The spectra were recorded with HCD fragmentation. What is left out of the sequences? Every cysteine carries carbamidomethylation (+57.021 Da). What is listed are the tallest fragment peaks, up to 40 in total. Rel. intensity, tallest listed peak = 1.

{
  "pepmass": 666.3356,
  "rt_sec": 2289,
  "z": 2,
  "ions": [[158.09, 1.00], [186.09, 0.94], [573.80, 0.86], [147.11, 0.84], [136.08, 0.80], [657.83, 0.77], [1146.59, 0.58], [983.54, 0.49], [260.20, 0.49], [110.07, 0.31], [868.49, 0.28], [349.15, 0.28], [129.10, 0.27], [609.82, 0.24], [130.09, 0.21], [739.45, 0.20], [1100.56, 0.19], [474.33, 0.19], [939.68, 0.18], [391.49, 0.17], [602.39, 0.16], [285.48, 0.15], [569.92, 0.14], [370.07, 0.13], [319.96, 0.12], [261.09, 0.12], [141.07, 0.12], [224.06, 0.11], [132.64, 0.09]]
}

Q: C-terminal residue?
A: Lysine, written K.

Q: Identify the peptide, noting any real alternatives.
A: {"NAYDEHQTLLK": "almost certain, 99%"}

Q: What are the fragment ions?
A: y1 147.11 | y2 260.20 | y4 474.33 | y5 602.39 | y6 739.45 | y7 868.49 | y9 1146.59 | y9^2 573.80 | b2 186.09 | b3 349.15 | y1-18 129.10 | y1-17 130.09 | a2 158.09 | precursor-17^2 657.83 | Imm-H 110.07 | Imm-Y 136.08

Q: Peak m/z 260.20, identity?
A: You are looking at y2 at m/z 260.20, which corresponds to the last 2 residues (LK), charge 1+.